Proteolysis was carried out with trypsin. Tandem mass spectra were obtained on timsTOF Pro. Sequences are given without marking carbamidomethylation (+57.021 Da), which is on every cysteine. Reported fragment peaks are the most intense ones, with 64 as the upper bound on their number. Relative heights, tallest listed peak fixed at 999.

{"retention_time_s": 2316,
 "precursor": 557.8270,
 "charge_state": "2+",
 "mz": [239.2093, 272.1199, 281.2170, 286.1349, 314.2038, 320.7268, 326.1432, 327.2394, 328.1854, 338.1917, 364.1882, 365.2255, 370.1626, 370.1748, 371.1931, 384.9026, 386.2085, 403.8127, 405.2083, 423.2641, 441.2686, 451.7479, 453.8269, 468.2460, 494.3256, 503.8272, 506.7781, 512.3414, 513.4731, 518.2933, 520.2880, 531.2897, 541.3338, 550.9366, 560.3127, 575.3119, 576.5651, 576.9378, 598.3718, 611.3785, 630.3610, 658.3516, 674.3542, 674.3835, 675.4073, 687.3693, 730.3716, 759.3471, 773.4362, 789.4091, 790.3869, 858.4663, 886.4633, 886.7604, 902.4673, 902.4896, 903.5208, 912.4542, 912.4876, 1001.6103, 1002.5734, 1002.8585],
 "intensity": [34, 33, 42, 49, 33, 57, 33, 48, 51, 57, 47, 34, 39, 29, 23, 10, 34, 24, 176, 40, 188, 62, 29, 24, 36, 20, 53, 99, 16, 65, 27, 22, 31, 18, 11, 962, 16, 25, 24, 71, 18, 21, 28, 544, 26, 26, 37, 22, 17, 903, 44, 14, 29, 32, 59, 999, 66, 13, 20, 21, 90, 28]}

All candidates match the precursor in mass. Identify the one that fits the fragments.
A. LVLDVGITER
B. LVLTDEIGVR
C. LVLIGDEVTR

Answer: A (LVLDVGITER).

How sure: confident, 99%
Fragment ions: y8 = 902.4896 | y5 = 575.3119 | y7 = 789.4091 | y6 = 674.3835 | b4 = 441.2686 | y3 = 405.2083 | y4 = 518.2933 | y8 2+ = 451.7479 | internal-VLD = 328.1854 | b4-H2O = 423.2641